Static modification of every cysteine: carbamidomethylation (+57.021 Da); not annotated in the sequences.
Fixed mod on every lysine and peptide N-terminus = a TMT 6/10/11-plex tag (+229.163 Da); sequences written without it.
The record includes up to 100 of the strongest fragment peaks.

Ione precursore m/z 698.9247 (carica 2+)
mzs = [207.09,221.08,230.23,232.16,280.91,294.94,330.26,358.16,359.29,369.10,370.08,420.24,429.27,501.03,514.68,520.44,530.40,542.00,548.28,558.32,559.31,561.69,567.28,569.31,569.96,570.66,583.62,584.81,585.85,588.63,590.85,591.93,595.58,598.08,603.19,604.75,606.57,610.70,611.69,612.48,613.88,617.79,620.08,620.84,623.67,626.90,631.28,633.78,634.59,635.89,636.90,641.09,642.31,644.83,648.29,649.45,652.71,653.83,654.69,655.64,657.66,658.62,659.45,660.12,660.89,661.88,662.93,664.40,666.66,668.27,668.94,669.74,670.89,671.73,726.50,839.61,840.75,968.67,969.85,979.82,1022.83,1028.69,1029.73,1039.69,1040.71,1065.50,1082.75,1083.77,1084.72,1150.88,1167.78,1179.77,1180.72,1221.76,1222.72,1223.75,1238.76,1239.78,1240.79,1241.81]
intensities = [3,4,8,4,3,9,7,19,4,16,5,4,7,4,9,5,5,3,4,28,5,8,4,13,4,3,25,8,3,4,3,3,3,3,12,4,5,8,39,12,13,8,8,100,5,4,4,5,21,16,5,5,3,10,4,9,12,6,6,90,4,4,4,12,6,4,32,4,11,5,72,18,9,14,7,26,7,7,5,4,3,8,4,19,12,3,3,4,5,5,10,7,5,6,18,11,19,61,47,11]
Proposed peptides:
#1 QAELKHGR (low)
#2 QAEIKHGR (low)
I/L variants: identical fragment masses.
Annotated peaks for the leading candidate:
y2: 232.16
a1: 330.26
b1: 358.16
b1 M+1: 359.29
y3: 369.10
y3 M+1: 370.08
b2: 429.27
a3: 530.40
b3: 558.32
b3 M+1: 559.31
b6++: 583.62
b7++: 611.69
y4: 726.50
y5: 839.61
y5 M+1: 840.75
y6: 968.67
y6 M+1: 969.85
b5: 1028.69
b5 M+1: 1029.73
y7: 1039.69
y7 M+1: 1040.71
b7: 1222.72
b7 M+1: 1223.75

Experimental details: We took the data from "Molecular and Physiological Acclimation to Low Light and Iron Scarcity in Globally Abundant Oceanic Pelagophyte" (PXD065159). The analysed material came from Pelagomonas calceolata. Cleavage enzyme: trypsin. Fragment spectra were generated by CID and measured on LTQ Orbitrap Velos. Fragment tolerance: 0.5 m/z.